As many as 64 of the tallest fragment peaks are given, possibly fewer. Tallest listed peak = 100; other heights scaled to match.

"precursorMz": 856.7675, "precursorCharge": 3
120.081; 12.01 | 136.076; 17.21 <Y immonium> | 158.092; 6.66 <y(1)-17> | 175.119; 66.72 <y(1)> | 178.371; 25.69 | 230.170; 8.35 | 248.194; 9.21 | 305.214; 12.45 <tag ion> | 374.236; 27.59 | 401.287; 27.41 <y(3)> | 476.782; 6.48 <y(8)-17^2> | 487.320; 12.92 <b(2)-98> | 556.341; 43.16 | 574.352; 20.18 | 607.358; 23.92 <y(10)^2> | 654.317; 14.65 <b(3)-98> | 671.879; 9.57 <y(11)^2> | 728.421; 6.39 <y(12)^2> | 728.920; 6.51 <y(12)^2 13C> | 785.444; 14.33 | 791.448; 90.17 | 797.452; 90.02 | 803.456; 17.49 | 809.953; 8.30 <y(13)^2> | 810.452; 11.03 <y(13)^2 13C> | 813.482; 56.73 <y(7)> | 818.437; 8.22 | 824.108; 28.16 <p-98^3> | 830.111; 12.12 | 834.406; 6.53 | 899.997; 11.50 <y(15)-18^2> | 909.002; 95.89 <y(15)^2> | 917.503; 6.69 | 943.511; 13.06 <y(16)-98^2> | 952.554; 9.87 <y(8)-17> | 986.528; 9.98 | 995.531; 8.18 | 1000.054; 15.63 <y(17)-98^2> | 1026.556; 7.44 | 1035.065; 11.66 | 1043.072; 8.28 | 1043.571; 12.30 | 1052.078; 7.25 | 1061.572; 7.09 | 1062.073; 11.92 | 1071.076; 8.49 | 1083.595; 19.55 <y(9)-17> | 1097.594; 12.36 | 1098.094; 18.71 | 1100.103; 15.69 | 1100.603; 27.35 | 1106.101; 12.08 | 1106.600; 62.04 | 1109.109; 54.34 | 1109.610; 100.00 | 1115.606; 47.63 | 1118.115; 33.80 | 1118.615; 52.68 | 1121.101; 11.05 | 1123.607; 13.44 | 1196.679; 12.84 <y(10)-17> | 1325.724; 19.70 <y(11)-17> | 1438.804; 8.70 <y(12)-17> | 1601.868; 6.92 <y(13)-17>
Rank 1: (tmtpro)-S(ph)LS(ph)PTYIELMRPVSELIR [leaning]; (tmtpro)-S(ph)LSPT(ph)YIELMRPVSELIR [doubtful]
Observed mass: 2567.281 Da

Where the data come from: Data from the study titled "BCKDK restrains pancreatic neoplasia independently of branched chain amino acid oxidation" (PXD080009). The sample originates from Mus musculus. Conditions of this sample: material: pancreas tissue; extract: phosphopeptide enrichment (Fe-NTA). The peptides result from digestion with trypsin. The peptide ions were fragmented by HCD; the mass spectrometer was Orbitrap Fusion Lumos.